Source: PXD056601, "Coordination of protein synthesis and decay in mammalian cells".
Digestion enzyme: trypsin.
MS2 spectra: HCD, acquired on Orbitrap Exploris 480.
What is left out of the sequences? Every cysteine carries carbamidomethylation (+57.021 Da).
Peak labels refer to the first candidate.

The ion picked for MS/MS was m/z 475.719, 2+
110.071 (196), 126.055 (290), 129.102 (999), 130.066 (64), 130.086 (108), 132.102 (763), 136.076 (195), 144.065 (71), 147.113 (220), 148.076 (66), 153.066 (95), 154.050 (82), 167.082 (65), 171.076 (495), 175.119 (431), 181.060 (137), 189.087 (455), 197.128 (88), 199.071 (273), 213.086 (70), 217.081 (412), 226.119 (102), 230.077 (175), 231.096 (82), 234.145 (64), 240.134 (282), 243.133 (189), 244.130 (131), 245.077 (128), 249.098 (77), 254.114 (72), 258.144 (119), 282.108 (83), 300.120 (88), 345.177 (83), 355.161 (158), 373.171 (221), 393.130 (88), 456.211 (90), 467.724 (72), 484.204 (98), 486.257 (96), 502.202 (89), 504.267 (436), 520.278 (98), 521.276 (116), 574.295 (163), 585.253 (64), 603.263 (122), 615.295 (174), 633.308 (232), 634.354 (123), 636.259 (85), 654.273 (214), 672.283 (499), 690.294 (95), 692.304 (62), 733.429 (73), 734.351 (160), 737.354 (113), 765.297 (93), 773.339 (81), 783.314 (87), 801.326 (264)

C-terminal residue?
That is leucine or isoleucine (L/I).

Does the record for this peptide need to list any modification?
Negative.

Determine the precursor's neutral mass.
The value is 949.423 Da, the product of (m/z − 1.00728) and 2.

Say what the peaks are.
y1	132.102
y4	504.267
y5	633.308
y6	734.351
b2	217.081
b6	690.294
y2-H2O	243.133
y4-H2O	486.257
y5-H2O	615.295
b2-H2O	199.071
b3-H2O	300.120
b6-H2O	672.283
b7-H2O	801.326
a2	189.087
int EKD-H2O	355.161
int EKD	373.171

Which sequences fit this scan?
ESTEKDEL
Estimated probability: 99%

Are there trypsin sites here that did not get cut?
Number missed: 1, directly after K5.